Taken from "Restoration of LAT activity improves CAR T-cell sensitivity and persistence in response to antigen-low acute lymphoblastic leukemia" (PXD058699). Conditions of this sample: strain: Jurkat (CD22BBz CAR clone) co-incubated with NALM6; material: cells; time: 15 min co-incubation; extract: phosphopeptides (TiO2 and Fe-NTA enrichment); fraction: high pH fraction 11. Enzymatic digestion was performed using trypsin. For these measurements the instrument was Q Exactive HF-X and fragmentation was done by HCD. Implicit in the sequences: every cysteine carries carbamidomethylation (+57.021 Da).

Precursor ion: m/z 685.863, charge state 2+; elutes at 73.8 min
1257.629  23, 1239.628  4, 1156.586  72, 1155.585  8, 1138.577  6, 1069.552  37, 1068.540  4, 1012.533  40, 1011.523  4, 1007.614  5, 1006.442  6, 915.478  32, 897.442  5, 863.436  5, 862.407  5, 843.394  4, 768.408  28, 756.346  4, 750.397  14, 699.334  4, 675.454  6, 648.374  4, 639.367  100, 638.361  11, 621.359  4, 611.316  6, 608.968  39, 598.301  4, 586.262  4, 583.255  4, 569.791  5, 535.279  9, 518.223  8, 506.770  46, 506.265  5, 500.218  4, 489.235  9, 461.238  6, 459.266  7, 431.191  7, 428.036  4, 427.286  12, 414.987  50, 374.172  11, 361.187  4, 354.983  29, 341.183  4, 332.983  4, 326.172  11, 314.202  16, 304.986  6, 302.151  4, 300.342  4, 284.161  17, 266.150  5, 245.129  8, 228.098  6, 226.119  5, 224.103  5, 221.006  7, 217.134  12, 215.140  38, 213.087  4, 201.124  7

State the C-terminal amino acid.
Lysine, written K.

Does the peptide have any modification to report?
Yes: a SILAC label on K12.

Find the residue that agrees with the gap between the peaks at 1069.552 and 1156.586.
Spacing 87.034 -> serine (S), residue mass 87.032.

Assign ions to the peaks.
213.087 (internal PD), 215.140 (b2), 217.134 (internal PF-CO), 245.129 (internal PF), 284.161 (b3-H2O), 302.151 (internal GPF), 314.202 (y2), 326.172 (internal PDL), 341.183 (b4-H2O), 374.172 (internal PFE), 427.286 (y3), 431.191 (internal GPFE), 489.235 (internal PDLY), 506.770 (y8++), 535.279 (y9++), 569.791 (y10-H2O++), 621.359 (y5-H2O), 639.367 (y5), 699.334 (internal PFEPDL), 750.397 (y6-H2O), 768.408 (y6), 915.478 (y7), 1012.533 (y8), 1069.552 (y9), 1138.577 (y10-H2O), 1156.586 (y10), 1239.628 (y11-H2O), 1257.629 (y11)

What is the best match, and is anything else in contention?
{"ITSGPFEPDLYK[Label:2H(4)]": "99%"}

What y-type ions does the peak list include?
y2, y3, y5, y6, y7, y8, y9, y10 and y11.

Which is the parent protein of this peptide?
Proliferation-associated protein 2G4 (PA2G4, Q9UQ80), residues 333 to 344.